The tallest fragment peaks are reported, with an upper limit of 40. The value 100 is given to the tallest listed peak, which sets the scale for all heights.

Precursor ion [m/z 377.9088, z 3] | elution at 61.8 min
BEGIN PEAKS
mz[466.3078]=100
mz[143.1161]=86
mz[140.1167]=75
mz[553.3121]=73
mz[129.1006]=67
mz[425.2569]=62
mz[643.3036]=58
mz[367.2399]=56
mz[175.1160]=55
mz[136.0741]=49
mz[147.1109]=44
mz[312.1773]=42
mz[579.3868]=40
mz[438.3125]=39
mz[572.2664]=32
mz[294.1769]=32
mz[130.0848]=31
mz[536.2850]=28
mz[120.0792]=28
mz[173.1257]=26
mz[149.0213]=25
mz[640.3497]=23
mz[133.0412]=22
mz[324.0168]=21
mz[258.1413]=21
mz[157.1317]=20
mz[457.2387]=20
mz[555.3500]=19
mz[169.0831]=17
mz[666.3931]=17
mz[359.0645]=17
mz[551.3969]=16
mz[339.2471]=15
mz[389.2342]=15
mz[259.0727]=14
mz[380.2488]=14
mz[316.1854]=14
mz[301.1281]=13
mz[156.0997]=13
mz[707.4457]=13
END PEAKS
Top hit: RPLVLQLHR 99%
Elemental formula: C51H90N18O11 | Calculated mass: 1130.7036 Da | Precursor mass error: +0.8 ppm | Matched intensity: 40% | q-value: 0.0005 | Residues the ladder does not order: R1-L3
Peak identities:
- y1, 175.12
- y2, 312.18
- a3, 339.25
- b3, 367.24
- y3, 425.26
- a4, 438.31
- b4, 466.31
- y4-NH3, 536.29
- a5, 551.40
- y4, 553.31
- b5, 579.39
- y5, 666.39
- b6, 707.45

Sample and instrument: Conditions of this sample: organism: Nicotiana benthamiana. The sample was digested using trypsin. Note that the data were acquired on Orbitrap Exploris 480 with HCD fragmentation.